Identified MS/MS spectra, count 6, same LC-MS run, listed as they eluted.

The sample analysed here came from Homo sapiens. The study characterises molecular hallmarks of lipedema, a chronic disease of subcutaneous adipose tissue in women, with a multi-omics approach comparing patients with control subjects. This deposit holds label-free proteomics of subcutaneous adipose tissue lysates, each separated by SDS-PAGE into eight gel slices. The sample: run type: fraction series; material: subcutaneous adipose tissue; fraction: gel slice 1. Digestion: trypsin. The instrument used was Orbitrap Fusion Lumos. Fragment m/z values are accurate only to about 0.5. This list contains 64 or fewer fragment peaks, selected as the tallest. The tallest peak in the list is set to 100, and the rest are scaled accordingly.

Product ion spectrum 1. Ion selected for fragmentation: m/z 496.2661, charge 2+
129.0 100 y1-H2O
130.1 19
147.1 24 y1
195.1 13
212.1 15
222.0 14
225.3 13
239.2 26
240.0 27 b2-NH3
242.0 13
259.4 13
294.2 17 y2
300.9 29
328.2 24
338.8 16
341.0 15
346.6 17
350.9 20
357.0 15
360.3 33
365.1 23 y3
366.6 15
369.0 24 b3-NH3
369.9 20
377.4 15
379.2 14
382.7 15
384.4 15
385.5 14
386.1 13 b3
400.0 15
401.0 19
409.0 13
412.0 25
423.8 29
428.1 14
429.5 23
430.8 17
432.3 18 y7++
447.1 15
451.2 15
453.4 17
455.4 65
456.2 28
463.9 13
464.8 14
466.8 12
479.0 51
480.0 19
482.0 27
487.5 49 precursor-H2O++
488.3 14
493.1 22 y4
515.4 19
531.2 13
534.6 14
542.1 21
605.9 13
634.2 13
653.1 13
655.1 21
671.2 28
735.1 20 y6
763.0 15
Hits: {"QKEIQAM[+15.9949]K": 0.99}
Elemental formula: C41H74N12O14S; Theoretical neutral mass: 990.5168 Da

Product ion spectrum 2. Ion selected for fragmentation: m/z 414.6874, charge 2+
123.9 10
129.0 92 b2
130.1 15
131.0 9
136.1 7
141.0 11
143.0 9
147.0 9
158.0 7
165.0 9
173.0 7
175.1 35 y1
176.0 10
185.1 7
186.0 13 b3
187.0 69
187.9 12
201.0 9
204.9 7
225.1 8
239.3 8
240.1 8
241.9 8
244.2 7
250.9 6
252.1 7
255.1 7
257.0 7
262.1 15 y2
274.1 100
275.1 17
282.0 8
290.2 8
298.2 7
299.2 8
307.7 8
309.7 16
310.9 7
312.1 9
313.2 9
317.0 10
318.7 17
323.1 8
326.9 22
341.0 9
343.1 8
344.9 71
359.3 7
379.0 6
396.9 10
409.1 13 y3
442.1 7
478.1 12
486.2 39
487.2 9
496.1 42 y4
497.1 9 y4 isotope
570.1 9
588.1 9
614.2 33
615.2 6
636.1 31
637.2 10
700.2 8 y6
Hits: {"GAGM[+15.9949]SFSR": 0.99}
Elemental formula: C33H53N11O12S; Theoretical neutral mass: 827.3596 Da

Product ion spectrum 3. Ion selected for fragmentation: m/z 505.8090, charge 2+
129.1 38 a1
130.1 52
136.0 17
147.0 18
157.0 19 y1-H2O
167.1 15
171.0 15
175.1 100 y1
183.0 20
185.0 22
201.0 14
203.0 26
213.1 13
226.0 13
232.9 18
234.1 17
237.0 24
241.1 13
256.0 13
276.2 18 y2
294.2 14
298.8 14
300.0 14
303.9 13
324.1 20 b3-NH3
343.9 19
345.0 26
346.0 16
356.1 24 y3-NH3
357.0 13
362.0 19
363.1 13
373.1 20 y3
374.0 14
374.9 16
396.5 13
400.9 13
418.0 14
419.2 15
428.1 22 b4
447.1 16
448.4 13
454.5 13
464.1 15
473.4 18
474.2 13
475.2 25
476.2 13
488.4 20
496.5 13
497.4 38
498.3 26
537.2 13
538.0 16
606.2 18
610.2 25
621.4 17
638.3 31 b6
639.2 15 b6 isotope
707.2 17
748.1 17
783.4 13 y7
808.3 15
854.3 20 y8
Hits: {"RALSPLPTR": 0.99}
Elemental formula: C44H79N15O12; Theoretical neutral mass: 1009.6033 Da

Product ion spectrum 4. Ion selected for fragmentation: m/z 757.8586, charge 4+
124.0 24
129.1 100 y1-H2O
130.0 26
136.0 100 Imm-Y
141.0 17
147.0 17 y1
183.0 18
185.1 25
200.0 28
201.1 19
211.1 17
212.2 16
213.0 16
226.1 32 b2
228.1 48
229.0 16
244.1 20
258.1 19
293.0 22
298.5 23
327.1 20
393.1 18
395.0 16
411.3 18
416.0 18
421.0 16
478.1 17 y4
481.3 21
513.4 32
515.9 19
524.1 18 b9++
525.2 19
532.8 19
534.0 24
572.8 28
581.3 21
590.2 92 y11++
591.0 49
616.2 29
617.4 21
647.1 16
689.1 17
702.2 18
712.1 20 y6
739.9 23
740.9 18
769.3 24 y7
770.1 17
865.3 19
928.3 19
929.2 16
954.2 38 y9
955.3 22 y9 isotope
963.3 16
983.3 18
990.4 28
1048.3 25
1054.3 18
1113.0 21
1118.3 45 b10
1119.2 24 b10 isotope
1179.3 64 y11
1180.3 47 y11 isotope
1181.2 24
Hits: {"KPPM[+15.9949]M[+15.9949]SIDDAYEVLNLPQGQGPHDESK": 0.90}
Elemental formula: C129H202N34O46S2; Theoretical neutral mass: 3027.3954 Da

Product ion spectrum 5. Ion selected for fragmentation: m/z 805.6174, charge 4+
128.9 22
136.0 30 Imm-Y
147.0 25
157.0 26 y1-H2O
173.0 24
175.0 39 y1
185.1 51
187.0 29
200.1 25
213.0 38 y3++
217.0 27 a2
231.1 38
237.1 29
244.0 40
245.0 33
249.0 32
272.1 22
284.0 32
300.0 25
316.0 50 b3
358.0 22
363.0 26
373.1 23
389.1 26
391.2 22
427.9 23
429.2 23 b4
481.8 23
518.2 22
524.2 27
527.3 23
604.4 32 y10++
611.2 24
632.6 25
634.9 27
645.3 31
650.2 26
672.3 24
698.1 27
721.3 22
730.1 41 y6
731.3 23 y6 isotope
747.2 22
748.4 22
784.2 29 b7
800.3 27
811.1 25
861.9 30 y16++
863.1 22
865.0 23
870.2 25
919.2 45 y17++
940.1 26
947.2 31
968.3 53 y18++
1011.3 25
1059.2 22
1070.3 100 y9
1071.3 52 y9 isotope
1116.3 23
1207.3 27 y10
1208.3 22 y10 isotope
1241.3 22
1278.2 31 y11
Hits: {"DEALQNISADDLPDSASQAAHPQDSAFSYR": 0.90}
Elemental formula: C135H203N39O53; Theoretical neutral mass: 3218.4388 Da

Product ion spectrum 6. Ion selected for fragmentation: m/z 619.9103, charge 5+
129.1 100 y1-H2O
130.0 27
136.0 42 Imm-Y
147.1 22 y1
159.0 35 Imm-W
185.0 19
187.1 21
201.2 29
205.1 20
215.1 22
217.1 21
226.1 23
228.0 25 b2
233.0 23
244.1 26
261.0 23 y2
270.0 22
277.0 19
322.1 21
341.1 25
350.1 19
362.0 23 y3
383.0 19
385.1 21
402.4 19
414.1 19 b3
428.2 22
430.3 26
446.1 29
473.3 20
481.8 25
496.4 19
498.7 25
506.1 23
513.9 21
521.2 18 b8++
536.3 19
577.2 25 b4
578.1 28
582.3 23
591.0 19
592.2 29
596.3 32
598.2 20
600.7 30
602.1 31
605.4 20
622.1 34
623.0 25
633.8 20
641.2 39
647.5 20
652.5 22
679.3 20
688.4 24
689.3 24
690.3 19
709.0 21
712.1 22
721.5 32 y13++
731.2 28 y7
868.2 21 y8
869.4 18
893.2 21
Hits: {"VKWYLFGM[+15.9949]GNEVDVHAAFFHGQALTNK": 0.99}
Elemental formula: C144H207N37O38S; Theoretical neutral mass: 3094.5123 Da